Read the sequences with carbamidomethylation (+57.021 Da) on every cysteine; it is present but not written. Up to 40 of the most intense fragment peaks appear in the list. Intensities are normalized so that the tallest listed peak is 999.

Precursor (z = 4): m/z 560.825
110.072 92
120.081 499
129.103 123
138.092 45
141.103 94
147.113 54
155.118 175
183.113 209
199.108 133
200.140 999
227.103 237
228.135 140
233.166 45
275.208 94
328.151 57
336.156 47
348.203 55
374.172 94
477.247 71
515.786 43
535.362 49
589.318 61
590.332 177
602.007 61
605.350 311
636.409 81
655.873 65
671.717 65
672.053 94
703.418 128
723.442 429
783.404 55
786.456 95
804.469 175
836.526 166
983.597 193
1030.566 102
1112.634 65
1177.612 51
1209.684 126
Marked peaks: y1 (147.113), y2 (275.208), y4 (535.362), y5 (636.409), y6 (723.442), y7 (836.526), y8 (983.597), y9 (1112.634), y10 (1209.684), y10^2 (605.350), y11^2 (655.873), y17^3 (671.717), b2 (228.135), y1-H2O (129.103), a2 (200.140), internal-TP (199.108), internal-PE (227.103), internal-TPE (328.151), internal-STF (336.156), internal-PLH (348.203), internal-PEF (374.172), internal-PLHE (477.247), internal-PLHEL (590.332), internal-PLHELI (703.418), imm H (110.072), imm F (120.081), y17^3 13C (672.053)
Peptide: NLPLHELITPEFISTFIKK
Posterior probability: 99%
Could also be: none found
PTMs: none
Chemical formula: C107H170N24O28
Matched intensity: 79%
Backbone bonds with an ion: 11 of 18
Protein match: Ribonuclease P protein subunit p40 (RPP40, O75818)
Location: 71-89
Order taken from the database: N1-L2, P3-I8, F16-I17

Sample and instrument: In terms of species, the sample is from Homo sapiens. Sample details: extract: whole proteome; method: triplex SILAC (light/medium/heavy), basic reversed-phase fractionation, Q Exactive; silac mix: light DMSO, medium lenalidomide 1 uM, heavy lenalidomide 10 uM; fraction: 12. Proteins were subjected to digestion with trypsin. Fragmentation = HCD.